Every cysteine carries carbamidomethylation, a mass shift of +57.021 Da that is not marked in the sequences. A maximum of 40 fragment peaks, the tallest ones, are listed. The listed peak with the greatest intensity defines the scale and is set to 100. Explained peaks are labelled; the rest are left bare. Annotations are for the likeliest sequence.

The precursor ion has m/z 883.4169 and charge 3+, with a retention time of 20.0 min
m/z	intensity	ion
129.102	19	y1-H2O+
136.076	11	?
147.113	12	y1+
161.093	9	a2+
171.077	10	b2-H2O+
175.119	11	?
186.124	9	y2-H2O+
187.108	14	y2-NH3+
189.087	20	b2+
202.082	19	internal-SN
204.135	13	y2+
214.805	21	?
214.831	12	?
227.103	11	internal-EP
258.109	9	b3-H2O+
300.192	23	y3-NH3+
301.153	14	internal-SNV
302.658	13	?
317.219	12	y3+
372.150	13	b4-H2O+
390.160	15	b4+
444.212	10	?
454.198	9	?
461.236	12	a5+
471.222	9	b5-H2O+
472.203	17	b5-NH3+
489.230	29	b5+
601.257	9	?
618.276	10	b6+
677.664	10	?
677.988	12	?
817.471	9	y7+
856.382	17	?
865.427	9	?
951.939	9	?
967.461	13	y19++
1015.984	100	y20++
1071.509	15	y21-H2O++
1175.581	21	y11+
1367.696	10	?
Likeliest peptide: STSNVEPPEFGAAADGDADRNMVLGK
Probability correct: 0.90
Mods: none
Elemental formula: C110H174N32O42S
Share of listed intensity explained: 74%
Bond coverage: 10 of 25
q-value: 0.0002
Protein: phosphoglucomutase (alpha-D-glucose-1,6-bisphosphate-dependent) (LOC100841901, A0A0Q3JNU4)
Neutral mass: 2647.229 Da
Stretches of unproven order: S1-T2, S3-N4, P8-D15, G16-D19, R20-V23

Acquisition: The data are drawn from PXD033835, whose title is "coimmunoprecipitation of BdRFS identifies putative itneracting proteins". The sample was sourced from Brachypodium distachyon. The sample was digested using trypsin. MS/MS on Q Exactive HF, fragmentation by HCD.